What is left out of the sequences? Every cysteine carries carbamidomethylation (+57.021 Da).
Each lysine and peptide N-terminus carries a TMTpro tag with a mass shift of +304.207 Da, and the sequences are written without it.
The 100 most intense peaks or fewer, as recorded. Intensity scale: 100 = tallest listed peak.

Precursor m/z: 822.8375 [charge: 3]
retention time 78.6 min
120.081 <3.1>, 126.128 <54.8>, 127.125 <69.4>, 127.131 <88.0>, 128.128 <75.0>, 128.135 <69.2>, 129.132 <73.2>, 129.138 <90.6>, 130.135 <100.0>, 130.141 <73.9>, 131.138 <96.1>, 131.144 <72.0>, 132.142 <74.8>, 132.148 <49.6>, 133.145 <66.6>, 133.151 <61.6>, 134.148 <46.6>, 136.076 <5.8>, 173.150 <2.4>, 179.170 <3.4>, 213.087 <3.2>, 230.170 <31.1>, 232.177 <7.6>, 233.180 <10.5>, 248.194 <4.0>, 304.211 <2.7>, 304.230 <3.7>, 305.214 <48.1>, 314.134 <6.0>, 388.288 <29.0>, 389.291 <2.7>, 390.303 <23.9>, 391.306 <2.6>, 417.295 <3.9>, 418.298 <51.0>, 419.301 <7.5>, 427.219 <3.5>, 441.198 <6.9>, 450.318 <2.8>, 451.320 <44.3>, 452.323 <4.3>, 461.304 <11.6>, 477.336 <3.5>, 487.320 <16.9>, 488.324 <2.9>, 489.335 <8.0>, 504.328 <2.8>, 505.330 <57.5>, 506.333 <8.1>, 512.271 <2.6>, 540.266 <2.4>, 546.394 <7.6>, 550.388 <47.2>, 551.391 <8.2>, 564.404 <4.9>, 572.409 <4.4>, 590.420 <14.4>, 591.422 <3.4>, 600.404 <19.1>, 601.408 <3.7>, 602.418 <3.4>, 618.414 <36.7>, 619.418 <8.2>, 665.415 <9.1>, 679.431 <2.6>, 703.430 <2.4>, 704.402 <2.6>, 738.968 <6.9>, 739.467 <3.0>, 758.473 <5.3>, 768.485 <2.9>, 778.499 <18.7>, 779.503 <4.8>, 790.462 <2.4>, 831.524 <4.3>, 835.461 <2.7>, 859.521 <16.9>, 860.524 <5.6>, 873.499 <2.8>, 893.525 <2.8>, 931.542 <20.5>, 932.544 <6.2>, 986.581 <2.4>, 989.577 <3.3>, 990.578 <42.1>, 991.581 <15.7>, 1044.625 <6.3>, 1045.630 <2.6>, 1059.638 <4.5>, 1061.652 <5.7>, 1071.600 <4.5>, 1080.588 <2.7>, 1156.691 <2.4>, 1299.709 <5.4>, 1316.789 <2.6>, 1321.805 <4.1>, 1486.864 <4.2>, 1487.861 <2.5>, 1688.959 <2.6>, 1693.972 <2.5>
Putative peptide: LSLPTDLKPDLDVK [99%]
Monoisotopic mass: 2465.4927 Da
Precursor mass error: -0.8 ppm
Intensity explained: 89%
Bond coverage: 11 of 13
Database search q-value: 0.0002
From protein: Syntaxin-binding protein 5 (Stxbp5, Q9WU70)
Organism: Rattus norvegicus
Measured neutral mass: 2465.491 Da
Order not shown by the fragments: P4-D6
Peak assignments: 126.128: reporter ion, 127.125: reporter ion, 127.131: reporter ion, 128.128: reporter ion, 128.135: reporter ion, 129.132: reporter ion, 129.138: reporter ion, 130.135: reporter ion, 130.141: reporter ion, 131.138: reporter ion, 131.144: reporter ion, 132.142: reporter ion, 132.148: reporter ion, 133.145: reporter ion, 133.151: reporter ion, 134.148: reporter ion, 213.087: internal PD, 305.214: whole tag, 314.134: internal PTD, 390.303: a1, 391.306: a1 isotope, 418.298: b1, 419.301: b1 isotope, 427.219: internal LPTD, 441.198: internal PDLD, 451.320: y1, 452.323: y1 isotope, 477.336: a2, 487.320: b2-H2O, 488.324: b2-H2O isotope, 505.330: b2, 506.333: b2 isotope, 540.266: internal PDLDV, 546.394: internal LK, 550.388: y2, 551.391: y2 isotope, 590.420: a3, 591.422: a3 isotope, 600.404: b3-H2O, 601.408: b3-H2O isotope, 618.414: b3, 619.418: b3 isotope, 665.415: y3, 703.430: y7-NH3++, 738.968: b8++, 739.467: b8++ isotope, 758.473: internal DLKP, 768.485: y8++, 778.499: y4, 779.503: y4 isotope, 859.521: internal PTDLK, 860.524: internal PTDLK isotope, 893.525: y5, 931.542: b6, 932.544: b6 isotope, 990.578: y6, 991.581: y6 isotope, 1044.625: b7, 1045.630: b7 isotope

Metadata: The sample under study is from Rattus norvegicus. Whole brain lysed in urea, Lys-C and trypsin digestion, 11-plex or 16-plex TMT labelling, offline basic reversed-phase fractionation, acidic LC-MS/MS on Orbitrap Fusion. Sample details: material: whole brain. The digestion used trypsin. Instrument: Orbitrap Fusion (fragmentation by HCD).